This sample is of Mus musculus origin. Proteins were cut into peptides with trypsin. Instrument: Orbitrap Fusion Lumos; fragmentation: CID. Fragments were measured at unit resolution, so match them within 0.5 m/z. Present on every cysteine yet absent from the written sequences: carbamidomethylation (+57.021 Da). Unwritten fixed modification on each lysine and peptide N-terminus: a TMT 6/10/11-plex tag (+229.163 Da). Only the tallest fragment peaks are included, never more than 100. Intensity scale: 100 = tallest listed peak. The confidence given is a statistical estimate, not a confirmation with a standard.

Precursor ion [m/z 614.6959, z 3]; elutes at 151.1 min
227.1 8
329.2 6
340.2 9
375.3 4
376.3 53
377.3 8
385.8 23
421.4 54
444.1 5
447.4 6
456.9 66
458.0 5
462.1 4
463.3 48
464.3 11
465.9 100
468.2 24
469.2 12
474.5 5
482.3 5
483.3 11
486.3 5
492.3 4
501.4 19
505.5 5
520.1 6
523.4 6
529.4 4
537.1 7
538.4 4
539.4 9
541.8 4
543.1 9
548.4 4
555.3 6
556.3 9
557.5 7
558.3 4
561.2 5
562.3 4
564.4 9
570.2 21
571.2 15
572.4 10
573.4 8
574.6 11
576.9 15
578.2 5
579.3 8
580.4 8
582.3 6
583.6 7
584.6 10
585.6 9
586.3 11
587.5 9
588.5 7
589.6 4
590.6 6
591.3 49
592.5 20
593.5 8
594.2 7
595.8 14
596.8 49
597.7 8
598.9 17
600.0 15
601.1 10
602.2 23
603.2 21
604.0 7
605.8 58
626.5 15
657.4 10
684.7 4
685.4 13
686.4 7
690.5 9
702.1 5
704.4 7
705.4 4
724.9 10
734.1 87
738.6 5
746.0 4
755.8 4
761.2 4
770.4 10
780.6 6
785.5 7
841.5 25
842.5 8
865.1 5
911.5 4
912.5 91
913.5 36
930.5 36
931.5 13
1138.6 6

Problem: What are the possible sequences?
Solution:
1. LDQALAAPELQSK, probability 0.99

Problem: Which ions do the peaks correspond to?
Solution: 376.3 [y1+], 463.3 [y2+], 591.3 [y3+], 704.4 [y4+], 930.5 [y6+], 465.9 [y6++], 501.4 [y7++], 586.3 [b3+], 657.4 [b4+], 770.4 [b5+], 841.5 [b6+], 421.4 [b6++], 912.5 [b7+], 456.9 [b7++], 1138.6 [b9+], 626.5 [b10++], 690.5 [b11++], 734.1 [b12++], 724.9 [b12-H2O++], 377.3 [y1+ isotope], 464.3 [y2+ isotope], 592.5 [y3+ isotope], 842.5 [b6+ isotope], 913.5 [b7+ isotope], 931.5 [y6+ isotope]

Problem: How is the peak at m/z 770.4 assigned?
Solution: m/z: 770.4 | Ion: b5+ | Description: the first 5 residues (LDQAL), charge 1+

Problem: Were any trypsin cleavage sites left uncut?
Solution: None present.